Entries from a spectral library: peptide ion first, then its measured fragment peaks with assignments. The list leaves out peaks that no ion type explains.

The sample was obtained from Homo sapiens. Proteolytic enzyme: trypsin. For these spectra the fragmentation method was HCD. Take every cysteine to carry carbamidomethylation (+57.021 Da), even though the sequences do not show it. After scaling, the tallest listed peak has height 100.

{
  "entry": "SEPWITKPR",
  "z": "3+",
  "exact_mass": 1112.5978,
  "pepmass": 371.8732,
  "peak_list": [[159.0917,38,"immonium W"],[175.1190,17,"y1"],[189.0871,100,"a2"],[212.1396,4,"int(TK-H2O)"],[217.0819,21,"b2"],[230.1500,9,"int(TK)"],[255.1452,17,"y2-NH3"],[256.1445,46,"int(PW-CO)"],[272.1723,30,"y2"],[284.1394,42,"int(PW)"],[300.1709,3,"int(WI)"],[383.2402,3,"y3-NH3"],[392.2282,3,"y6-NH3²⁺"],[397.2233,3,"int(PWI)"],[400.2666,11,"y3"],[400.7424,8,"y6²⁺"],[449.2687,5,"y7²⁺"],[484.2877,4,"y4-NH3"],[501.3144,66,"y4"],[597.3707,4,"y5-NH3"],[614.3985,86,"y5"],[783.4521,3,"y6-NH3"],[800.4780,62,"y6"]]
}
Probability: 0.99

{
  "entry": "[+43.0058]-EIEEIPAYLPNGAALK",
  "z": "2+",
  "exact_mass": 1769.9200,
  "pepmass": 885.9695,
  "peak_list": [[129.1022,4,"y1-H2O"],[136.0758,5,"immonium Y"],[147.1127,3,"y1"],[157.1338,6,"int(AL-CO)"],[173.0558,15,"b1"],[185.1284,5,"int(AL)"],[243.1335,9,"int(IE)"],[259.0922,20,"int(EE)"],[286.1397,18,"b2"],[372.1764,32,"int(IEE)"],[415.1822,36,"b3"],[544.2250,44,"b4"],[557.8174,4,"y11²⁺"],[657.3104,5,"b5"],[670.3900,21,"y7"],[783.4729,7,"y8"],[946.5359,4,"y9"],[1097.5974,3,"y11-NH3"],[1114.6255,100,"y11"],[1227.7113,5,"y12"]]
}
Probability: 0.99

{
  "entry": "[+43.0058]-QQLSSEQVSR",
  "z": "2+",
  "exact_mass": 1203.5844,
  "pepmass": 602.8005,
  "peak_list": [[144.0769,8,"a1"],[172.0717,29,"b1"],[175.1191,12,"y1"],[262.1520,10,"y2"],[283.1034,20,"b2-NH3"],[300.1300,28,"b2"],[361.2186,5,"y3"],[413.2133,6,"b3"],[489.2794,11,"y4"],[618.3216,11,"y5"],[705.3517,33,"y6"],[792.3846,100,"y7"],[905.4680,41,"y8"],[1033.5289,30,"y9"]]
}
Probability: 0.99

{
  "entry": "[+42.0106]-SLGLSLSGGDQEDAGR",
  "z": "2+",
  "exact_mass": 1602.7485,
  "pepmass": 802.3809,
  "peak_list": [[143.1177,3,"int(LG-CO)"],[171.1126,3,"int(LG)"],[173.1281,6,"int(LS-CO)"],[175.1186,4,"y1"],[201.1234,5,"int(LS)"],[215.1386,11,"a2"],[225.1231,13,"b2-H2O"],[232.1400,6,"y2"],[240.1339,6,"int(GLS-H2O)"],[243.1337,7,"b2"],[258.1446,8,"int(GLS)"],[282.1443,76,"b3-H2O"],[300.1550,16,"b3"],[303.1771,26,"y3"],[395.2278,10,"b4-H2O"],[418.2041,10,"y4"],[482.2609,16,"b5-H2O"],[547.2457,4,"y5"],[658.2784,5,"y6-NH3"],[675.3047,23,"y6"],[790.3334,7,"y7"],[847.3530,15,"y8"],[904.3738,61,"y9"],[973.3977,4,"y10-H2O"],[991.4058,100,"y10"],[1104.4907,33,"y11"],[1173.5154,5,"y12-H2O"],[1191.5221,64,"y12"],[1361.6335,7,"y14"]]
}
Probability: 0.99